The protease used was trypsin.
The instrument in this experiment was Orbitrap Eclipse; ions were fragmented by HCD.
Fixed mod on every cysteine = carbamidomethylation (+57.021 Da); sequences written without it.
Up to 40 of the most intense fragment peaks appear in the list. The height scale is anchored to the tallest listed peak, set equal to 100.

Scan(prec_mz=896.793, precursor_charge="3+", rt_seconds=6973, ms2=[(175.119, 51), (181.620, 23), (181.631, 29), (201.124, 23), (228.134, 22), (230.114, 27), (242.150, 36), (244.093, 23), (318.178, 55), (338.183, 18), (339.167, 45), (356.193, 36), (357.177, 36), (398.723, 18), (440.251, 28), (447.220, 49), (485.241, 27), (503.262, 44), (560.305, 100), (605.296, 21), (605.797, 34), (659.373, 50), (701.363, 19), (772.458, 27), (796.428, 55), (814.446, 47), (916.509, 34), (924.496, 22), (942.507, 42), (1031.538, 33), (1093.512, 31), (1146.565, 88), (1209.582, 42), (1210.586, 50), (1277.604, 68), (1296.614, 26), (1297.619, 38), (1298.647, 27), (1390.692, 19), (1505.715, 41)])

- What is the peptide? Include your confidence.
  QVQFPTIQLQDLMDDGSLVLENGK (0.99)

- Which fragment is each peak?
  318.178: y3; 447.220: y4; 560.305: y5; 659.373: y6; 772.458: y7; 916.509: y9; 1031.538: y10; 1146.565: y11; 1277.604: y12; 1390.692: y13; 1505.715: y14; 228.134: b2; 356.193: b3; 503.262: b4; 701.363: b6; 814.446: b7; 942.507: b8; 338.183: b3-H2O; 339.167: b3-NH3; 924.496: b8-H2O; 201.124: internal-SL; 242.150: internal-IQ; 244.093: internal-QD; 357.177: internal-LQD; 440.251: internal-PTIQ